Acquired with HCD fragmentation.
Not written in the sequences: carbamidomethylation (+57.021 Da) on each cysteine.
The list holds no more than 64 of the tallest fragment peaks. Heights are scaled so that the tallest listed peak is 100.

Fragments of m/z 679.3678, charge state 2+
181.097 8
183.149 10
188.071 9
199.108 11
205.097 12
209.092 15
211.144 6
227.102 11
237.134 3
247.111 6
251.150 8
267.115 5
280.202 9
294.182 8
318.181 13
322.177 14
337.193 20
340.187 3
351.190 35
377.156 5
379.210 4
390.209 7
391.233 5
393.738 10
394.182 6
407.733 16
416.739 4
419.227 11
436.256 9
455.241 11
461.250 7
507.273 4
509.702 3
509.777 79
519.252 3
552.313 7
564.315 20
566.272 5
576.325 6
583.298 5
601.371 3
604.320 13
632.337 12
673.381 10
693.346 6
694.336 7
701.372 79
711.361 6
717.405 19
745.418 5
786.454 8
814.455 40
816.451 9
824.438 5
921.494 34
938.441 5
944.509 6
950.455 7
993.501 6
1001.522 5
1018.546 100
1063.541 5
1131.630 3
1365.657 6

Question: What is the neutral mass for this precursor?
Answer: With 1.00728 as the proton mass, (m/z − 1.00728) × 2 = 1356.721 Da.

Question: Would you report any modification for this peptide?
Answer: No, none to report.

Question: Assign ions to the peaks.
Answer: internal-PL-CO at 183.149, a(2) at 199.108, y(1) at 205.097, b(2)-H2O at 209.092, internal-PL at 211.144, b(2) at 227.102, internal-HI at 251.150, y(2) at 318.181, b(3)-H2O at 322.177, b(3) at 340.187, internal-QHI at 379.210, internal-QQH at 394.182, b(4)-H2O at 419.227, internal-PPIQ at 436.256, y(3) at 455.241, y(7)++ at 461.250, y(8)++ at 509.777, internal-PPIQQ at 564.315, y(4)-NH3 at 566.272, y(4) at 583.298, internal-PIQQH at 604.320, y(5)-NH3 at 694.336, internal-PPIQQH at 701.372, y(5) at 711.361, internal-PIQQHI at 717.405, y(6) at 824.438, y(7) at 921.494, y(8)-NH3 at 1001.522, y(8) at 1018.546, y(9) at 1131.630

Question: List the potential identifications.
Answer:
- EPLPPIQQHIW - secure